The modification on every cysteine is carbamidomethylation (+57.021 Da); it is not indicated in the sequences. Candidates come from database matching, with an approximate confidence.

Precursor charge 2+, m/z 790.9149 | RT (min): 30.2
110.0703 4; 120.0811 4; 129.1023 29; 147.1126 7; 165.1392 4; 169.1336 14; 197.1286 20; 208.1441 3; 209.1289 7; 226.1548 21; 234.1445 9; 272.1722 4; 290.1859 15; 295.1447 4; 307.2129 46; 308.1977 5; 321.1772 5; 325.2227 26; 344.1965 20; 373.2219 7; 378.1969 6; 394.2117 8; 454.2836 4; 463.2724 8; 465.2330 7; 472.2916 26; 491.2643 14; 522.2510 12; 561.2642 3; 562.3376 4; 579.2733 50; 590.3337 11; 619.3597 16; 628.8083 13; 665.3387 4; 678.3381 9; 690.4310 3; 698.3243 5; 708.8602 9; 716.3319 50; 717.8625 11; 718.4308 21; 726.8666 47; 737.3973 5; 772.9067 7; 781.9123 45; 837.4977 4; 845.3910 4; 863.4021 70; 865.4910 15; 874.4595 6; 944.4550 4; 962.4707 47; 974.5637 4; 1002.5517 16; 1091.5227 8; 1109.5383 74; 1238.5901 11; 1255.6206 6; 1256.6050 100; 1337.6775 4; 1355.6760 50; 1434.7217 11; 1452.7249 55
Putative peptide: KPVFFVFHGGSGSSK 99%
Molecular formula: C75H109N19O19
Calculated monoisotopic mass: 1579.8147 Da
Backbone bonds with an ion: 14 of 14
Source protein: Fructose-bisphosphate aldolase (SMACR_08213, A0A8S8ZDL3)
Species: Sordaria macrospora
Precursor neutral mass: 1579.815 Da
Residues whose order the peaks leave open: none
Annotation: imm H (110.0703), imm F (120.0811), y1-H2O (129.1023), y1 (147.1126), PV-CO internal (169.1336), PV internal (197.1286), b2-H2O (208.1441), b2-NH3 (209.1289), b2 (226.1548), y2 (234.1445), FF internal (295.1447), b3-H2O (307.2129), b3-NH3 (308.1977), y3 (321.1772), b3 (325.2227), PVF internal (344.1965), y4 (378.1969), VFF internal (394.2117), b4-H2O (454.2836), y5 (465.2330), b4 (472.2916), PVFF internal (491.2643), y6 (522.2510), y7-H2O (561.2642), y7 (579.2733), PVFFV internal (590.3337), b5 (619.3597), y12++ (628.8083), b13-H2O++ (665.3387), y13++ (678.3381), a6 (690.4310), y8-H2O (698.3243), b14-H2O++ (708.8602), y8 (716.3319), b14++ (717.8625), b6 (718.4308), y14++ (726.8666), PVFFVF internal (737.3973), precursor-H2O++ (781.9123), a7 (837.4977), y9-H2O (845.3910), y9 (863.4021), b7 (865.4910), y10-H2O (944.4550), y10 (962.4707), a8 (974.5637), b8 (1002.5517), y11-H2O (1091.5227), y11 (1109.5383), y12-H2O (1238.5901), y12 (1256.6050), y13 (1355.6760), b14 (1434.7217), y14 (1452.7249)

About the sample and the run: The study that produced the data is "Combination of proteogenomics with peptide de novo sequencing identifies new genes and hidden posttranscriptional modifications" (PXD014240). Taxonomy: Sordaria macrospora. The sample: strain: R19027 (wild type); genotype: wild type; genome: PRJNA391581; material: mycelium; time: 7 days; medium: BMM liquid medium; method: trypsin digestion, pH 8. Peptides were produced with trypsin as the protease.